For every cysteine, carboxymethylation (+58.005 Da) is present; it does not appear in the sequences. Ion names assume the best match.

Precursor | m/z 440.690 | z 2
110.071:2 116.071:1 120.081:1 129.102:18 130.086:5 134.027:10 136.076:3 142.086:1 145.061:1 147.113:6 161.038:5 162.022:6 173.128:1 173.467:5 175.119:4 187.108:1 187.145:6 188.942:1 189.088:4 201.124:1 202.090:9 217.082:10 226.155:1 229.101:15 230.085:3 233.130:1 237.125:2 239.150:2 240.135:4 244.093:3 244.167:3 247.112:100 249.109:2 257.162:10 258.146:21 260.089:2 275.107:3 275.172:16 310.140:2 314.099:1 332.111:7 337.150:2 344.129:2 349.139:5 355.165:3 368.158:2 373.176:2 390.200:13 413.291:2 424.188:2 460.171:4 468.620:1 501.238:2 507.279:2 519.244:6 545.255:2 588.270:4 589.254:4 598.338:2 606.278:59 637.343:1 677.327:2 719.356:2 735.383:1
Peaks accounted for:
* 129.102 = y1-18
* 130.086 = y1-17
* 134.027 = a1
* 147.113 = y1
* 173.128 = internal-IS-28
* 189.088 = internal-SE-28
* 201.124 = internal-IS
* 217.082 = internal-SE
* 244.093 = internal-DQ
* 247.112 = a2
* 257.162 = y2-18
* 258.146 = y2-17
* 275.107 = b2
* 275.172 = y2
* 314.099 = internal-SED-18
* 332.111 = internal-SED
* 344.129 = b3-18
* 373.176 = y3-17
* 390.200 = y3
* 460.171 = internal-SEDQ
* 501.238 = y4-18
* 519.244 = y4
* 588.270 = y5-18
* 589.254 = y5-17
* 606.278 = y5
* 719.356 = y6
Hits:
1. CISEDQK, 99%
Modified residues: only the fixed ones
Molecular formula: C34H57N9O16S
Calculated mass: 879.3644 Da
Explained intensity: 74%
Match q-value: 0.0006
Precursor neutral mass: 879.365 Da
Order not shown by the fragments: none

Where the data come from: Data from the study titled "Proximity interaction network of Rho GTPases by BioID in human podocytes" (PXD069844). Biological source: Homo sapiens. Sample conditions: material: immortalized podocytes, streptavidin pulldown; treatment: BioID bait Rac1; genotype: nucleotide-free mutant. Protein digestion was performed with trypsin. Instrument: Orbitrap Fusion.